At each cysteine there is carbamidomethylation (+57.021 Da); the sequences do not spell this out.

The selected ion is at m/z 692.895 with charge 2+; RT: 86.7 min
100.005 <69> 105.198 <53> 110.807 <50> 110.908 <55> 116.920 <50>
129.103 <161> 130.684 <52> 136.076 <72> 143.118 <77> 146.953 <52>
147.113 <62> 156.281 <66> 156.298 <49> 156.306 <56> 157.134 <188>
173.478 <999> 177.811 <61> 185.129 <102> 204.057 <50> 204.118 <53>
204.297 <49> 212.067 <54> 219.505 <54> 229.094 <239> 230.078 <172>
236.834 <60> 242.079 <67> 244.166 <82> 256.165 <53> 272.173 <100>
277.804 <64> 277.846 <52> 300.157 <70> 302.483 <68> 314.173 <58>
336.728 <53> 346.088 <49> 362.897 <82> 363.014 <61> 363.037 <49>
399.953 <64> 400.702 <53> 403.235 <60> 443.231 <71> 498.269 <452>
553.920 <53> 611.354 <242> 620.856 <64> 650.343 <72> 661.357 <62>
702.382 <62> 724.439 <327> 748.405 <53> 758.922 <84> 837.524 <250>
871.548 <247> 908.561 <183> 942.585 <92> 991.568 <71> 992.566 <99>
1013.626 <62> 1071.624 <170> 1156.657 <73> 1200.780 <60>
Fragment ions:
498.269: y4
724.439: y6
837.524: y7
611.354: y5
157.134: a2
908.561: y8
1071.624: y9
185.129: b2
272.173: y2
136.076: imm Y
661.357: b6
314.173: b3
Ranked matches:
1. ALEYALLLPEPR: confident
PTMs: none | Share of listed intensity explained: 32% | Backbone bonds with an ion: 8 of 11 | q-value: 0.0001 | Taxon: Nitratidesulfovibrio vulgaris | Precursor neutral mass: 1383.775 Da | Order not fixed by the main ion series: A1-L2, P9-E10, P11-R12

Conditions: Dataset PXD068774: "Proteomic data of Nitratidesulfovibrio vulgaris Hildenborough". Species sampled: Nitratidesulfovibrio vulgaris str. Hildenborough. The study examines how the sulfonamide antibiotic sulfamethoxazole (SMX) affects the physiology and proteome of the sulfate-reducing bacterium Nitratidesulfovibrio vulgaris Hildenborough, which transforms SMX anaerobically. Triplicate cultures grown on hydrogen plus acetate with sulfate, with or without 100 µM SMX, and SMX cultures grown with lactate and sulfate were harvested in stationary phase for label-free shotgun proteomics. Sample details: strain: Hildenborough DSM 644; material: whole cell pellet; treatment: no sulfamethoxazole; dose: 0 µM; medium: hydrogen, acetate, sulfate; time: day 31, late stationary phase; extract: tryptic digest of crude extract. Proteins were cut into peptides with trypsin. Mass spectrometer Orbitrap Fusion, fragmentation HCD.